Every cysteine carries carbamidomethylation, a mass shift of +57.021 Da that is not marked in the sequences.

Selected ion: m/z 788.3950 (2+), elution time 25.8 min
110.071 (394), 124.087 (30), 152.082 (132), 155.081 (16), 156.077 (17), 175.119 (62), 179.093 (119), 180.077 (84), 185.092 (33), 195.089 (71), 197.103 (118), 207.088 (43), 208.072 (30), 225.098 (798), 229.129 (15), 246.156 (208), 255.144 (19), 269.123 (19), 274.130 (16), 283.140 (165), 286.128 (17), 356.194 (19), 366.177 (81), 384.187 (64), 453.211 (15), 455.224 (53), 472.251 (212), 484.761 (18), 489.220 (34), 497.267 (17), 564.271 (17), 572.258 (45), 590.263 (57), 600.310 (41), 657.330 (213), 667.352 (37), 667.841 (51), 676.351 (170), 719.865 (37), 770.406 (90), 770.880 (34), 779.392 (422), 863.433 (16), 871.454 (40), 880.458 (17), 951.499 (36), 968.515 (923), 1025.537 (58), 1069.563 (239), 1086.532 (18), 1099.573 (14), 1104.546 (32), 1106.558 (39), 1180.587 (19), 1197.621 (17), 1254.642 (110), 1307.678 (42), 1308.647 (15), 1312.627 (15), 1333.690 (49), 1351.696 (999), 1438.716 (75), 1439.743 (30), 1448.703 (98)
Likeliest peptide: HSPGQTPTLGQPEAR (99%)
Mods: none; Intensity explained: 83%; Measured neutral mass: 1574.775 Da; Order taken from the database: T8-L9, P12-E13
Marked peaks:
immonium H	110.071
PG internal	155.081
y1	175.119
SP internal	185.092
a2	197.103
b2-H2O	207.088
b2	225.098
y2-NH3	229.129
y2	246.156
PGQ internal	283.140
PGQT internal	384.187
y4-NH3	455.224
y4	472.251
y9^2+	484.761
b5-H2O	489.220
PTLGQ internal	497.267
b6-H2O	590.263
y5	600.310
y6	657.330
y13-H2O^2+	667.352
y13-NH3^2+	667.841
y13^2+	676.351
y14^2+	719.865
precursor-H2O^2+	779.392
y8	871.454
y9	968.515
y10	1069.563
b11-H2O	1086.532
b11	1104.546
y11-NH3	1180.587
y11	1197.621
y12	1254.642
b13-H2O	1312.627
y13-H2O	1333.690
y13	1351.696
y14	1438.716

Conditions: This one is from Homo sapiens. Fragmentation used: HCD.